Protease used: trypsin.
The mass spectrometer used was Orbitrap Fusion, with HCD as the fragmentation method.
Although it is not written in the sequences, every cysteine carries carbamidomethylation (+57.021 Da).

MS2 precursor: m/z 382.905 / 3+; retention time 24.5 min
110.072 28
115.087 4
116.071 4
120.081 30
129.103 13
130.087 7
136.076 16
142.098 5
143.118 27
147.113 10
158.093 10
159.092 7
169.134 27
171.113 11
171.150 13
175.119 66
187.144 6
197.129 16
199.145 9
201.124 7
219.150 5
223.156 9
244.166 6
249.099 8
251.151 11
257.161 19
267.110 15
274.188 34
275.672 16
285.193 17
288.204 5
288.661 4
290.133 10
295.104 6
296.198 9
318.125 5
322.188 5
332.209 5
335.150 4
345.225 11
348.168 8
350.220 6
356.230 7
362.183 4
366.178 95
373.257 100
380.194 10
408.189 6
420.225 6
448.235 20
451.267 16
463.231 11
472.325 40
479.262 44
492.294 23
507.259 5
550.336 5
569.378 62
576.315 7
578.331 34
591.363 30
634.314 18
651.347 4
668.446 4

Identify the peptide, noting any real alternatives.
VEHIVPVVVR (secure)

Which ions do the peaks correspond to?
{"H immonium": 110.072, "y1-NH3+": 158.093, "int(VP-CO)": 169.134, "int(VV-CO)": 171.150, "y1+": 175.119, "int(VP)": 197.129, "int(VV)": 199.145, "a2+": 201.124, "int(HI-CO)": 223.156, "int(EH-H2O)": 249.099, "int(HI)": 251.151, "y2-NH3+": 257.161, "int(EH)": 267.110, "y2+": 274.188, "y5++": 285.193, "int(VPV)": 296.198, "b3-H2O+": 348.168, "int(HIV)": 350.220, "y3-NH3+": 356.230, "int(EHI-H2O)": 362.183, "b3+": 366.178, "y3+": 373.257, "int(EHI)": 380.194, "a4+": 451.267, "y4+": 472.325, "b4+": 479.262, "a5+": 550.336, "y5+": 569.378, "b5+": 578.331, "y6+": 668.446}

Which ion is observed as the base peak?
The peak at m/z 373.257 is y3+: the last 3 residues (VVR), charge 1+.

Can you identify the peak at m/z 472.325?
That's y4+ at m/z 472.325, in other words the last 4 residues (VVVR), charge 1+.

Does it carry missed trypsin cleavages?
There are none.